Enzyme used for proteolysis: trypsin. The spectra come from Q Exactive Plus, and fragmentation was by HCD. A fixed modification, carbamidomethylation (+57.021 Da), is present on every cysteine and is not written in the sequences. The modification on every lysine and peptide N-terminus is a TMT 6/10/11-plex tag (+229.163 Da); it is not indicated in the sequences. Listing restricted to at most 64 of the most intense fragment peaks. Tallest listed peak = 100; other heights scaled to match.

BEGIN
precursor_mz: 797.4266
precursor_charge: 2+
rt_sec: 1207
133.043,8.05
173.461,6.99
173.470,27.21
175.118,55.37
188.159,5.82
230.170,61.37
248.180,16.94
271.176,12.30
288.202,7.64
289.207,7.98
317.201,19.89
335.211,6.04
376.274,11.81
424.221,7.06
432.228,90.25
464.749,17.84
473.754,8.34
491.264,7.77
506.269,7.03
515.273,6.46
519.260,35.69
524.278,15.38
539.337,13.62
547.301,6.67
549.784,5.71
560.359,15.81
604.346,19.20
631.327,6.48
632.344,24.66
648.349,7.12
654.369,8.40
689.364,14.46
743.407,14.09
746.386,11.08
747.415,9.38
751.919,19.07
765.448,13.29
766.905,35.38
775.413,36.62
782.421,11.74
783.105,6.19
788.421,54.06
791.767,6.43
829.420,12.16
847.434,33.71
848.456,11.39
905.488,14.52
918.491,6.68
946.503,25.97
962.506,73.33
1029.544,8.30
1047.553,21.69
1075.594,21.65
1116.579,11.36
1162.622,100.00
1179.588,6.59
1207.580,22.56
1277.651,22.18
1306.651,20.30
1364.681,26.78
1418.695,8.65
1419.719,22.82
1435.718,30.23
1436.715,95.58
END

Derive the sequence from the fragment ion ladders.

The precursor appears at m/z 797.4266 with charge 2+; its neutral mass is 1592.839 Da.

The y series is read from the C-terminus and starts from water plus a proton (19.018):
y1 175.118: +156.100 = R
y2 288.202: +113.084 = L/I
y4 547.301: +259.099 = a gap consistent with C(+57.02) + V, or M + Q
y5 648.349: +101.048 = T
y6 747.415: +99.066 = V
y8 905.488: +158.073 = a gap consistent with A + S, or G + T
y9 962.506: +57.018 = G
y10 1075.594: +113.088 = L/I
y11 1162.622: +87.028 = S
y12 1277.651: +115.029 = D
Gap between the last y ion and the whole peptide (MH+): 316.19 = S with the terminal +229.16

b series from the N-terminal end, starting value H+ (1.007):
b1 317.201: +316.194 = S with the terminal +229.16
b2 432.228: +115.027 = D
b3 519.260: +87.032 = S
b4 632.344: +113.084 = L/I
b5 689.364: +57.020 = G
b6 746.386: +57.022 = G
b7 847.434: +101.048 = T
b8 946.503: +99.069 = V
b9 1047.553: +101.050 = T
b10 1207.580: +160.027 = C(+57.02)
b11 1306.651: +99.071 = V
b12 1419.719: +113.068 = L/I
Remaining mass between the last b ion and MH+ - H2O: 156.12 = R

Peptide: SDSIGGTVTCVIR | calculated mass: 1592.839 Da. The ladders do not distinguish L from I.

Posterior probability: 0.99
Peak assignments: 133.043: imm(C(cam)); 175.118: y1; 230.170: cleaved tag; 271.176: y2-NH3; 288.202: y2; 289.207: a1; 317.201: b1; 432.228: b2; 491.264: a3; 519.260: b3; 547.301: y4; 604.346: a4; 631.327: y5-NH3; 632.344: b4; 648.349: y5; 689.364: b5; 746.386: b6; 747.415: y6; 788.421: precursor-H2O^2; 829.420: b7-H2O; 847.434: b7; 905.488: y8; 946.503: b8; 962.506: y9; 1029.544: b9-H2O; 1047.553: b9; 1075.594: y10; 1162.622: y11; 1179.588: a10; 1207.580: b10; 1277.651: y12; 1306.651: b11; 1419.719: b12